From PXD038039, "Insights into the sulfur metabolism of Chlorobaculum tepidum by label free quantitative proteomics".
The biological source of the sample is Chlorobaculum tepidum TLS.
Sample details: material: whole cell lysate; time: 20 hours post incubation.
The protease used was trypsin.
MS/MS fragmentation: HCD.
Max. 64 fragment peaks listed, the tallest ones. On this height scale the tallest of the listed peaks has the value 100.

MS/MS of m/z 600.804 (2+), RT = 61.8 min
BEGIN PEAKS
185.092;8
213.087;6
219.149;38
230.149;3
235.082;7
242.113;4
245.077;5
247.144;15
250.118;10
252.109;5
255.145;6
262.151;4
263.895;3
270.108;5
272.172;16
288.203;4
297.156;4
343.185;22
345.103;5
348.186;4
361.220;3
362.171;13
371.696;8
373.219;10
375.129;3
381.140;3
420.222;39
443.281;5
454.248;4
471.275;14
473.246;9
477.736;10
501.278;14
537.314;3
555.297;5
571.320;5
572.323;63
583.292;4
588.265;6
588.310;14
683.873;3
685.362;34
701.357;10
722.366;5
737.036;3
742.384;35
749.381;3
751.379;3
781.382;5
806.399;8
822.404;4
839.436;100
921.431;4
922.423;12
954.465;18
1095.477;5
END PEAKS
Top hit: FVDPGPSGAPTR (probable)
Modified residues: none
Elemental formula: C53H81N15O17
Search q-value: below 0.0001
Protein: CobN protein, putative (CT0418, Q8KFA9)
Neutral mass: 1199.593 Da
Residues the ladder does not order: F1-V2, G8-A9, P10-R12
Interpreted peaks: 185.09 (internal PS) | 213.09 (internal DP) | 219.15 (a2) | 242.11 (internal GPS) | 247.14 (b2) | 270.11 (internal DPG) | 343.19 (y7 2+) | 362.17 (b3) | 371.70 (y8 2+) | 373.22 (y3) | 420.22 (y9 2+) | 477.74 (y10 2+) | 501.28 (y5) | 588.31 (y6) | 685.36 (y7) | 742.38 (y8) | 822.40 (y9-NH3) | 839.44 (y9) | 954.47 (y10)